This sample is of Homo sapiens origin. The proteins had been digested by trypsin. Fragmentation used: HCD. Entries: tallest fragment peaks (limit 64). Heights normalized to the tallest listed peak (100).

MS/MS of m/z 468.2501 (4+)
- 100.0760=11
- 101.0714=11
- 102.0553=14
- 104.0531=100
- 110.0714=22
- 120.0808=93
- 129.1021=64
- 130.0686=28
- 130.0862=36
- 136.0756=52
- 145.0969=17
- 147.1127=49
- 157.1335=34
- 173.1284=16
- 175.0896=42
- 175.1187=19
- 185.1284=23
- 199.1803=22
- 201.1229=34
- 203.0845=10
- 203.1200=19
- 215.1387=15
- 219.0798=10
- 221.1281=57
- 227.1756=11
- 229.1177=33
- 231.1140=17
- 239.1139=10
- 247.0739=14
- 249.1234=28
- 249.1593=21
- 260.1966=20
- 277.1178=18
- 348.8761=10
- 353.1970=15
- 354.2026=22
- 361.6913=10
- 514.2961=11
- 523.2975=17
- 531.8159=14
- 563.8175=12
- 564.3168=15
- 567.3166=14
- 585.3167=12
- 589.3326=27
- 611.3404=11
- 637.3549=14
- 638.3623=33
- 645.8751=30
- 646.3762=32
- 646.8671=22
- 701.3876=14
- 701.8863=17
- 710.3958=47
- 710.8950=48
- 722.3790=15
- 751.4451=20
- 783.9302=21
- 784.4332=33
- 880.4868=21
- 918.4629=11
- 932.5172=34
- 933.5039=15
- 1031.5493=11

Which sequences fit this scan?
MATFEIDEKRFEIIK
Match probability: 99%
Alternatives: none

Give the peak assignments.
  102.0553 imm(E)
  104.0531 imm(M)
  120.0808 imm(F)
  129.1021 y_1-18
  130.0862 y_1-17
  147.1127 y_1
  175.0896 a_2
  203.0845 b_2
  260.1966 y_2
  531.8159 y_8^2
  589.3326 y_9^2
  637.3549 y_10-17^2
  645.8751 y_10^2
  646.3762 y_10^2 isotope
  701.3876 y_11-18^2
  701.8863 y_11-17^2
  710.3958 y_11^2
  710.8950 y_11^2 isotope
  783.9302 y_12^2
  784.4332 y_12^2 isotope

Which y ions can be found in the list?
y1, y2, y8, y9, y10, y11 and y12.

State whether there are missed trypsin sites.
2 left uncut: after K9 and R10.

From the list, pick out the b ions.
b2.

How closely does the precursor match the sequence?
m/z (calc) = 468.2499; error = +0.4 ppm.